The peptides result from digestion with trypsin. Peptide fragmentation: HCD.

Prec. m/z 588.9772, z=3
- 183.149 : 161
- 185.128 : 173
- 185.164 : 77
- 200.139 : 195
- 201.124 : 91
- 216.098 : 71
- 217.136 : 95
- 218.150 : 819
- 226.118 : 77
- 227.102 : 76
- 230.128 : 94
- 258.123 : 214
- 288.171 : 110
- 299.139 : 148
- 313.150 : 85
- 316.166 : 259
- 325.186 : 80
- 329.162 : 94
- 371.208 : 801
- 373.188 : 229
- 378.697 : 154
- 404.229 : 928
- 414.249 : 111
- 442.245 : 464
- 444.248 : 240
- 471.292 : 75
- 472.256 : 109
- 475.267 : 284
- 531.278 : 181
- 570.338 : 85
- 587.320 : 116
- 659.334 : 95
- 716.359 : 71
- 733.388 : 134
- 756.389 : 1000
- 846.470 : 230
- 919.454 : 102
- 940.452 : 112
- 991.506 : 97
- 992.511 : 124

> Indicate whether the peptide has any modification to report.
None.

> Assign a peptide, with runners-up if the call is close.
YKDVLNLYPQSPEAK
Confidence: confident

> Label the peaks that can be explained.
y2-18 at 200.14 | y2-17 at 201.12 | y2 at 218.15 | internal PQS at 313.15 | y7^2+ at 378.70 | y4 at 444.25 | y5 at 531.28 | y6 at 659.33 | b6-17 at 716.36 | b6 at 733.39 | y7 at 756.39 | b7 at 846.47 | y8 at 919.45 | b8-17 at 992.51